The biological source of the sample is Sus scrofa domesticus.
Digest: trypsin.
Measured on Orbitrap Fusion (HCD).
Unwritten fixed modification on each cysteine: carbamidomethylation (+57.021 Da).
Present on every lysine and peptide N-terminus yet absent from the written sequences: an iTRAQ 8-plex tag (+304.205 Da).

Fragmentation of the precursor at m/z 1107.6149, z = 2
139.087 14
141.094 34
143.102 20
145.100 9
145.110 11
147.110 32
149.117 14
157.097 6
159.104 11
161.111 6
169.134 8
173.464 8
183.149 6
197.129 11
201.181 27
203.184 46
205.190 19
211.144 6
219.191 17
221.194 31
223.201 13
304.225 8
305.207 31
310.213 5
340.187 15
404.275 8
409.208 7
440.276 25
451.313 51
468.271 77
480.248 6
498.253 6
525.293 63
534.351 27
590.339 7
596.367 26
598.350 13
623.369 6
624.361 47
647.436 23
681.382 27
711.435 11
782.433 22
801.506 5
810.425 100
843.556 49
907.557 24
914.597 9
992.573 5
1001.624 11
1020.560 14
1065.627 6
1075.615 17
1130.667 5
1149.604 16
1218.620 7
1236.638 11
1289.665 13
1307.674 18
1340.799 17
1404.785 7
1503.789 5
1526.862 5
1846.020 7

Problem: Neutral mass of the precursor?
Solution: 2213.215 Da = 2 × (m/z − 1.00728).

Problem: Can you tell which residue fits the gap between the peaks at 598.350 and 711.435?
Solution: The distance between the peaks is 113.085, which fits the residue mass of leucine or isoleucine (L/I), 113.084.

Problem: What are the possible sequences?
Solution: YGVGEPLESAPVLM[Oxidation]K, 0.99

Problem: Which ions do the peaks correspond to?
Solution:
451.313  y1
598.350  y2
711.435  y3
907.557  y5
1065.627  y7
1404.785  y10
468.271  b1
525.293  b2
624.361  b3
681.382  b4
810.425  b5
1020.560  b7
1149.604  b8
1236.638  b9
1307.674  b10
1503.789  b12
534.351  y2-CH4SO
647.436  y3-CH4SO
843.556  y5-CH4SO
914.597  y6-CH4SO
1001.624  y7-CH4SO
1130.667  y8-CH4SO
1340.799  y10-CH4SO
1526.862  y12-CH4SO
1218.620  b9-H2O
1289.665  b10-H2O
440.276  a1
596.367  a3
782.433  a5
1075.615  p-CH4SO++
157.097  int(GV)
169.134  int(PV-CO)
183.149  int(PL-CO)
197.129  int(PV)
211.144  int(PL)
310.213  int(PVL)
340.187  int(EPL)
498.253  int(PLESA)

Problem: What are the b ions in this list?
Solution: b1, b2, b3, b4, b5, b7, b8, b9, b10 and b12.

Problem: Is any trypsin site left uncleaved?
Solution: The peptide contains none.

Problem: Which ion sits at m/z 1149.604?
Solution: The peak at m/z 1149.604 is b8: the first 8 residues (YGVGEPLE), charge 1+.